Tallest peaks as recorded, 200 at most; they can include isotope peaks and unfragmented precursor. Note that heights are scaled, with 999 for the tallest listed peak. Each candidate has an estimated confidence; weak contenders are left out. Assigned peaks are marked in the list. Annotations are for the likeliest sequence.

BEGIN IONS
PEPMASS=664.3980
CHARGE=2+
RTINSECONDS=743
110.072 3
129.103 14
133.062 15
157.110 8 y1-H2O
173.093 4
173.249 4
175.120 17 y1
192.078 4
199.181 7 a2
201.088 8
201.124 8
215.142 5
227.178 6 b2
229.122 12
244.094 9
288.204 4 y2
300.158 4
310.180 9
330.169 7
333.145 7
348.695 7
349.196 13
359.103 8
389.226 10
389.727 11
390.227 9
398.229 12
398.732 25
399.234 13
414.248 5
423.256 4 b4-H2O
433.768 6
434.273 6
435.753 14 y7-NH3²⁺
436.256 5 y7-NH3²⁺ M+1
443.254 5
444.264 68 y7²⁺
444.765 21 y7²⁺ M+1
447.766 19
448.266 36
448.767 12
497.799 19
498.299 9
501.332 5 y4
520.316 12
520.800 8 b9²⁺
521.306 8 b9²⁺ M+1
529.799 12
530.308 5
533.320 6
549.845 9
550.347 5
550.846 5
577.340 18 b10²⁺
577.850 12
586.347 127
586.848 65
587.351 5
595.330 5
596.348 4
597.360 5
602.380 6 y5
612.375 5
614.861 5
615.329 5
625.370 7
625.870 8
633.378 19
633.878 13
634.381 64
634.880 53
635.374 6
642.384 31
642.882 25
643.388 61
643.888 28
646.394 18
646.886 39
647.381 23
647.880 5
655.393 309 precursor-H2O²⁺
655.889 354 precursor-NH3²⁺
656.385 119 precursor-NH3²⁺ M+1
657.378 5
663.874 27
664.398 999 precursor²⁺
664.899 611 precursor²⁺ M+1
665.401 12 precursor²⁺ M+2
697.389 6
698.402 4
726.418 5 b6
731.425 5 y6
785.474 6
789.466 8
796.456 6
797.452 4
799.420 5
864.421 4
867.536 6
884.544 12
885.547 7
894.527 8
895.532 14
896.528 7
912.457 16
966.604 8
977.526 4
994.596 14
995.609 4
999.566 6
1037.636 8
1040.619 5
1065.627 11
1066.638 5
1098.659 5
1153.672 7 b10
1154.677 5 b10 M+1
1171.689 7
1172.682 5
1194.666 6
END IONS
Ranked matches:
* LIVDRETGRLR, probability 99%
PTMs: none
Calculated mass: 1326.7732 Da
Precursor mass error: +6.2 ppm
Intensity explained: 68%
Bonds covered: 7 of 10
Source protein: RNA-binding protein (C3Y92_04640, A0A4P6HN59)
Protein positions: 34-44
Residues whose order the peaks leave open: V3-D4, G8-R9

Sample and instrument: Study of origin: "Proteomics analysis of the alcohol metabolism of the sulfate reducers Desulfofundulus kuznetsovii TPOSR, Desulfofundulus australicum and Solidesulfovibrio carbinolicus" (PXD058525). Experimental condition: material: cells; genotype: wild type; treatment: electron donor: ethanol; dose: 20 mM; medium: sulfate basal medium with cobalt and vitamin B12; time: mid-exponential phase. The peptides result from digestion with trypsin. Spectra were recorded on Orbitrap Exploris 480 using HCD fragmentation.